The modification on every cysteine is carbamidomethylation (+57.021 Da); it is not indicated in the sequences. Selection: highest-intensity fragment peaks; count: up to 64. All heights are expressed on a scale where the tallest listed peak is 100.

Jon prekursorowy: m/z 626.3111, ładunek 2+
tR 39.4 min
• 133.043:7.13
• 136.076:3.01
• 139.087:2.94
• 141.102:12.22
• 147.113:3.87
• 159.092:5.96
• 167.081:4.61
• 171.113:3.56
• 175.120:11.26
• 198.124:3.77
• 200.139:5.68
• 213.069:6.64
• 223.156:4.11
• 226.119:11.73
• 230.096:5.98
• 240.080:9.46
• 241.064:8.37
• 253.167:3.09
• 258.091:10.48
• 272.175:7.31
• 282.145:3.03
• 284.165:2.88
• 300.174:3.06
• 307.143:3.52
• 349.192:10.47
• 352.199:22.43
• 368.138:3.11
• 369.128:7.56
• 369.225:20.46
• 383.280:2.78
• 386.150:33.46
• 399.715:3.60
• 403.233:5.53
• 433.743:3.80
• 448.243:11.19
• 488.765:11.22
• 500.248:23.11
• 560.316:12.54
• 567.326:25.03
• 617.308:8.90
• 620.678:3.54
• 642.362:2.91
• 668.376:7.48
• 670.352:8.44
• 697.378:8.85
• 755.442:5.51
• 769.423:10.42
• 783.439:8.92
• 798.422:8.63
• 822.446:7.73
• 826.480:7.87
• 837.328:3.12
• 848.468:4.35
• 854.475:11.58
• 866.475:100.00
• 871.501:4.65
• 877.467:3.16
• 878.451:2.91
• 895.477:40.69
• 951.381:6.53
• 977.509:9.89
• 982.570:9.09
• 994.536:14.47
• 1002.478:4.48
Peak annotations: {"y8": 866.48, "b3": 386.15, "y5": 567.33, "y3-NH3": 352.20, "y3": 369.23, "y9": 994.54, "int(PQ)": 226.12, "y1": 175.12, "y9-H2O^2": 488.77, "b2": 258.09, "y7": 769.42, "y9-NH3": 977.51, "b2-H2O": 240.08, "prec-H2O^2": 617.31, "b3-NH3": 369.13, "y6": 668.38, "y2": 272.18, "a1": 133.04, "a2": 230.10, "y8-H2O": 848.47, "y8^2": 433.74, "int(PQ-CO)": 198.12, "b3-H2O": 368.14, "y5^2": 284.17}
Proposed sequence: CPQPTTPTPPR, 99%
Molecular formula: C53H86N16O17S
Mass error: -0.1 ppm
Explained intensity: 55%
Precursor neutral mass: 1250.608 Da
Residues whose order the peaks leave open: C1-P2, P7-T8

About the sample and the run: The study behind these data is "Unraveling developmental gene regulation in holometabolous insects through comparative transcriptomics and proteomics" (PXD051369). The sample was obtained from Bombyx mori. Experimental condition: material: whole animal; time: pupa, day 3 post-pupation; stage: pupa. Digestion enzyme: trypsin. Precursors were fragmented using HCD; instrument: Orbitrap Exploris 480.